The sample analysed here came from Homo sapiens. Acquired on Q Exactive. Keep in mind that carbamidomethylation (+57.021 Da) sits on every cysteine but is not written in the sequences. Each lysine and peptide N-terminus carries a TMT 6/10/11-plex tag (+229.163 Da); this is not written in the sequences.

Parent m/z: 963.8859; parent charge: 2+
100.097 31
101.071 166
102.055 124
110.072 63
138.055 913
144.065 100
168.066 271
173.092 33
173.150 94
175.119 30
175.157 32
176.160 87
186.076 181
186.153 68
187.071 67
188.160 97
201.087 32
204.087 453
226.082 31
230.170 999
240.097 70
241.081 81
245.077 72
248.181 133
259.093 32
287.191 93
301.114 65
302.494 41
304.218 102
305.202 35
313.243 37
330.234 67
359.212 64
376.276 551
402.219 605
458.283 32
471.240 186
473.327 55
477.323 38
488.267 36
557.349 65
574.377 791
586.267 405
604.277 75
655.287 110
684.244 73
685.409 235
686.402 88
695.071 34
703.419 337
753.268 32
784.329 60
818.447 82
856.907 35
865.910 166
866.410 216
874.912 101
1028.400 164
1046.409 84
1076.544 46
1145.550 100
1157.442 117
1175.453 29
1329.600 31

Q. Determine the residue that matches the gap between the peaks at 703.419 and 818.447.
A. Observed difference: 115.028. Matching residue: aspartate (D). Residue mass: 115.027.

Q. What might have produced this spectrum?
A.
- GDS[+79.9663]DS[+79.9663]EEDEPTK (99%)

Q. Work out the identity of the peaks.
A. 376.276 y1; 477.323 y2; 574.377 y3; 703.419 y4; 818.447 y5; 287.191 b1; 402.219 b2; 684.244 b4; 557.349 y3-NH3; 685.409 y4-H2O; 1145.550 y8-H3PO4; 471.240 b3-H3PO4; 586.267 b4-H3PO4; 753.268 b5-H3PO4; 102.055 immonium E; 230.170 whole tag; 686.402 y4-H2O isotope